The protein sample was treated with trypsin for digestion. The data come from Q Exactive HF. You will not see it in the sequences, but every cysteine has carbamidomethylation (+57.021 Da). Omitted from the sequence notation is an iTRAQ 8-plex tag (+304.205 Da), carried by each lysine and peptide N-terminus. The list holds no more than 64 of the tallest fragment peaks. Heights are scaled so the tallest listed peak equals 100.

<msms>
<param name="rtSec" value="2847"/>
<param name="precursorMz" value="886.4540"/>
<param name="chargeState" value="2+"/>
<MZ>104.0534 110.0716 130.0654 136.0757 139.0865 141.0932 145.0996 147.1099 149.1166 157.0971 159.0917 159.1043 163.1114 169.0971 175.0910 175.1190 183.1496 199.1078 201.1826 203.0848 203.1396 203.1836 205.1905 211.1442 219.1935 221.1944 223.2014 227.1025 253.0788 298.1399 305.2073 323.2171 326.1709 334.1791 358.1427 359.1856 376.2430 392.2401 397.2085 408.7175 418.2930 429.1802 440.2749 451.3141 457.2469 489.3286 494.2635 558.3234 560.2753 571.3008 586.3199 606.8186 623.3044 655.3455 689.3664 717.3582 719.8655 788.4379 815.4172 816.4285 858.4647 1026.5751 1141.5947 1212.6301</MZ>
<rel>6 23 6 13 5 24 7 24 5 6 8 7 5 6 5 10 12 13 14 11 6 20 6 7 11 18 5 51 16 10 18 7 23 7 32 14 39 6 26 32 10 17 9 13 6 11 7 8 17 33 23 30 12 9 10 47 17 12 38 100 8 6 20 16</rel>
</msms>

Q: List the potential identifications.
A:
- SGHMVPIDAPEMAL | 99%

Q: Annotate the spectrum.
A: y2 = 203.1396, y3 = 334.1791, y5 = 560.2753, b1 = 392.2401, b3 = 586.3199, b4 = 717.3582, b5 = 816.4285, b7 = 1026.5751, b8 = 1141.5947, b8++ = 571.3008, b9 = 1212.6301, b9++ = 606.8186, b10++ = 655.3455, b11++ = 719.8655, a3 = 558.3234, a4 = 689.3664, a5 = 788.4379, internal APE = 298.1399, internal PID = 326.1709, internal PEM = 358.1427, internal PIDA = 397.2085, internal APEM = 429.1802, internal PIDAPE = 623.3044, immonium M = 104.0534, immonium H = 110.0716